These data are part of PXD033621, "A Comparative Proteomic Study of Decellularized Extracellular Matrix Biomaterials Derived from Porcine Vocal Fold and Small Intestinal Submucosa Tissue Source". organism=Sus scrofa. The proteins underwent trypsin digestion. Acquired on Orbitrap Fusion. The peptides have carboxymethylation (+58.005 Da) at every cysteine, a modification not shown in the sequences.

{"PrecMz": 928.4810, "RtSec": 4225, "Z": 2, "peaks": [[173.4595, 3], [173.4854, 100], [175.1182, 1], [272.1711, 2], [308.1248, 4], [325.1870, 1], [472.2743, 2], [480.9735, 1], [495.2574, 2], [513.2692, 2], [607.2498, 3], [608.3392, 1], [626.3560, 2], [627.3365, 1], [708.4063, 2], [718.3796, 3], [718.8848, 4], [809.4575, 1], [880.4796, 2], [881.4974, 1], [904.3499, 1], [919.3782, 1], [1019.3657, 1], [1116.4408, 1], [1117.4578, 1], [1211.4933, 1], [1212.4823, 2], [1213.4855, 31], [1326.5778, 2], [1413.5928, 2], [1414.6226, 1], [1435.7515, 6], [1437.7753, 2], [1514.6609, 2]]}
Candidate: SGYIPSGNSLATPEPIPR (90%)
Precursor mass error: -0.1 ppm | Matched intensity: 13% | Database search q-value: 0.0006 | Precursor neutral mass: 1854.947 Da | Residues whose order the peaks leave open: S1-Y3, P5-L10, P13-I16
Identified fragments:
175.1182: y1
272.1711: y2
708.4063: y6
809.4575: y7
880.4796: y8
1435.7515: y14
718.3796: y14++
308.1248: b3
718.8848: y14++ isotope